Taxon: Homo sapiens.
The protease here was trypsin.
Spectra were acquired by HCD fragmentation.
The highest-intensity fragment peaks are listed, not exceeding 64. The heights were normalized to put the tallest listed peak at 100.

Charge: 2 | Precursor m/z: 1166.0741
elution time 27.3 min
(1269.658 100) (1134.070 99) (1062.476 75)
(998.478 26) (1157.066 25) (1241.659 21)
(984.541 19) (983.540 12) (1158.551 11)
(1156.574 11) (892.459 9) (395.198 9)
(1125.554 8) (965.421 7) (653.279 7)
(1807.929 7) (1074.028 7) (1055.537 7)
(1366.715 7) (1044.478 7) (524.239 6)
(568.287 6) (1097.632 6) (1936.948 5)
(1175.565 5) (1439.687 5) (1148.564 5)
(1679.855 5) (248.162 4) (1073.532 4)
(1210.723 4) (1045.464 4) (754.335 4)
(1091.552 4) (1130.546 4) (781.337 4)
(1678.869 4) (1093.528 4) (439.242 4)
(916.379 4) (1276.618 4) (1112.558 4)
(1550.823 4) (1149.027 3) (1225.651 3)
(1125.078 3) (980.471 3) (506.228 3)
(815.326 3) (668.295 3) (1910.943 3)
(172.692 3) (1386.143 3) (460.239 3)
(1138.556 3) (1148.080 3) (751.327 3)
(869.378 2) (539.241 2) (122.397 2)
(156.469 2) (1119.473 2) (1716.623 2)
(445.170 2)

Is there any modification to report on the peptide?
Yes, report oxidation on M18.

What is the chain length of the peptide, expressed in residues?
20 residues in total.

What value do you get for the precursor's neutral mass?
That works out to 2330.134 Da: (m/z − 1.00728) × 2.

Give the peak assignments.
y(2) +TK = 248.162 | y(3) +M[Oxidation] = 395.198 | y(4) +E = 524.239 | y(5) +E = 653.279 | y(6) +Q = 781.337 | y(8) +PS = 965.421 | y(9) +P = 1062.476 | y(10) +L = 1175.565 | y(11) +T = 1276.618 | y(12) +Y = 1439.687 | y(18)++ = 1073.532 | b(4) = 439.242 | b(5) +E = 568.287 | b(8) +PQV = 892.459 | b(9) +Y = 1055.537 | b(10) +T = 1156.574 | b(11) +L = 1269.658 | b(12) +P = 1366.715 | b(14) +PS = 1550.823 | b(15) +Q = 1678.869 | b(16) +E = 1807.929 | b(17) +E = 1936.948 | y(4)-CH4SO = 460.239 | y(4)-H2O = 506.228 | y(9)-CH4SO = 998.478 | y(9)-H2O = 1044.478 | y(9)-NH3 = 1045.464 | y(10)-NH3 = 1158.551 | b(10)-H2O = 1138.556 | parent-CH4SO++ = 1134.070 | parent-H2O++ = 1157.066 | int. PPSQEE = 668.295 | y(18)++ isotope = 1074.028

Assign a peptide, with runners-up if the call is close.
GQPREPQVYTLPPSQEEM[Oxidation]TK - 99%

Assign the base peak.
Ion: b(11). m/z: 1269.658. Corresponds to the first 11 residues (GQPREPQVYTL), charge 1+.